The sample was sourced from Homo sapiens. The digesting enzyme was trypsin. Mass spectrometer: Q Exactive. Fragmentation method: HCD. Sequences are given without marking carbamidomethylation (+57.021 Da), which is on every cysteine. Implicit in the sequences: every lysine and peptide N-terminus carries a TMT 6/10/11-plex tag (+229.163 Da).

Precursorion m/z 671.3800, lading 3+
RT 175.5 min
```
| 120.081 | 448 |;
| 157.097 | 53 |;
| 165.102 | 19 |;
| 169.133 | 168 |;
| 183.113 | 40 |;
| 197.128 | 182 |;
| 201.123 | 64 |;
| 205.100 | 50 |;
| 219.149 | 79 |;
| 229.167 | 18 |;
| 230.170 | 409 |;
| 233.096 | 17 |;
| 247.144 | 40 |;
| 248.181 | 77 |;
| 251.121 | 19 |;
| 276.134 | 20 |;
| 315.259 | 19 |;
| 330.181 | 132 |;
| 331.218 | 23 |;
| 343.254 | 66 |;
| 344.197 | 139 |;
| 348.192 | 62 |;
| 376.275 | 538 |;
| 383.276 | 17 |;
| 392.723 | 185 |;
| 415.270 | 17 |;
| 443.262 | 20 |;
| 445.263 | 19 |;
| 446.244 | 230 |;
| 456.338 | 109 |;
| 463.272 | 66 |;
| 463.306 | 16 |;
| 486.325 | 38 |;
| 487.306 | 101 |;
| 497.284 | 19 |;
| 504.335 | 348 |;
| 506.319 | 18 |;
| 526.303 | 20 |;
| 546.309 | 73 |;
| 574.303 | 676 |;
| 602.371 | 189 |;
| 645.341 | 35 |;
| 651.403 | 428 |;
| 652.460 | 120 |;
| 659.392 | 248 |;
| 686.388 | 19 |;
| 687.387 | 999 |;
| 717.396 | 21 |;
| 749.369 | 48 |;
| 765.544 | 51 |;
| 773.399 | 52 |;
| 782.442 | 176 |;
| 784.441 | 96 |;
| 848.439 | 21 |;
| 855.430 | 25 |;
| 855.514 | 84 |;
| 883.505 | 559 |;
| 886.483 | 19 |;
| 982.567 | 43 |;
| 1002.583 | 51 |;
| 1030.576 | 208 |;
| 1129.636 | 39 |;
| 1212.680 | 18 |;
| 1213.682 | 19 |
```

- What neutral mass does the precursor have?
  Take the m/z, subtract 1.00728, multiply what remains by 3, and you get 2011.118 Da.

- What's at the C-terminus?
  The residue is lysine (K).

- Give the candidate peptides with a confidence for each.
  TDQIPVFVTMFQK (prob. 99%)

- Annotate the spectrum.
  y1 (376.275), y2 (504.335), y3 (651.403), y4 (782.442), y6 (982.567), b1 (331.218), b2 (446.244), b3 (574.303), b4 (687.387), b5 (784.441), b6 (883.505), b7 (1030.576), b8 (1129.636), y2-H2O (486.325), y2-NH3 (487.306), b9-H2O (1212.680), a3 (546.309), a4 (659.392), a6 (855.514), a7 (1002.583), int. PV-CO (169.133), int. VT-H2O (183.113), int. PV (197.128), int. VT (201.123), int. TM-CO (205.100), int. VF-CO (219.149), int. TM (233.096), int. VF (247.144), int. FQ (276.134), int. FVT-H2O (330.181), int. PVF (344.197), int. FVT (348.192), int. PVFV (443.262), imm(F) (120.081), intact tag (230.170), b9-H2O isotope (1213.682)

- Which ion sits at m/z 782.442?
  Peak at m/z 782.442, assigned y4: the last 4 residues (MFQK), charge 1+.

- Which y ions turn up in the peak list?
  y1, y2, y3, y4 and y6.

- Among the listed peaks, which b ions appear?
  b1, b2, b3, b4, b5, b6, b7 and b8.